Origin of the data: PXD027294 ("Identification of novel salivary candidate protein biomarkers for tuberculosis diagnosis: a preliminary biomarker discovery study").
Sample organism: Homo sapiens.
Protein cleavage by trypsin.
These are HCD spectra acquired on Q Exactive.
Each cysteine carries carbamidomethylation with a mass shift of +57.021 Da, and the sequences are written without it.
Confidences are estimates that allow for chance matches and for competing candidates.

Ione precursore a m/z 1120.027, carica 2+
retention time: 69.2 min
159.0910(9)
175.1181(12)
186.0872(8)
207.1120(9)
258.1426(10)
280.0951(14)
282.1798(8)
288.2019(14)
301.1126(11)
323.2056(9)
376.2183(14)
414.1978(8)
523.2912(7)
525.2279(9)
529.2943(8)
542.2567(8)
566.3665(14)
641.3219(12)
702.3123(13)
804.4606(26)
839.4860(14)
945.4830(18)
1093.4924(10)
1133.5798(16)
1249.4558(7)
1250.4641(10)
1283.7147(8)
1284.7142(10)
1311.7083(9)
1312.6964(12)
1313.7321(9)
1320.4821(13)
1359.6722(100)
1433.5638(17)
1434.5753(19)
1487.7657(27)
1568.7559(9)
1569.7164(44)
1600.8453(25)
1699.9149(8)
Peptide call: GETFSCM(ox)VGHEALPLAFTQK (confidence 0.60)
Precursor neutral mass: 2238.039 Da
Interpreted peaks:
159.0910(9) (none)
175.1181(12) (none)
186.0872(8) (none)
207.1120(9) (none)
258.1426(10) (y2-NH3)
280.0951(14) (none)
282.1798(8) (none)
288.2019(14) (none)
301.1126(11) (none)
323.2056(9) (none)
376.2183(14) (y3)
414.1978(8) (none)
523.2912(7) (y4)
525.2279(9) (none)
529.2943(8) (none)
542.2567(8) (none)
566.3665(14) (none)
641.3219(12) (none)
702.3123(13) (none)
804.4606(26) (y7)
839.4860(14) (none)
945.4830(18) (none)
1093.4924(10) (none)
1133.5798(16) (none)
1249.4558(7) (none)
1250.4641(10) (none)
1283.7147(8) (none)
1284.7142(10) (none)
1311.7083(9) (y12)
1312.6964(12) (none)
1313.7321(9) (none)
1320.4821(13) (none)
1359.6722(100) (none)
1433.5638(17) (none)
1434.5753(19) (none)
1487.7657(27) (none)
1568.7559(9) (none)
1569.7164(44) (none)
1600.8453(25) (none)
1699.9149(8) (none)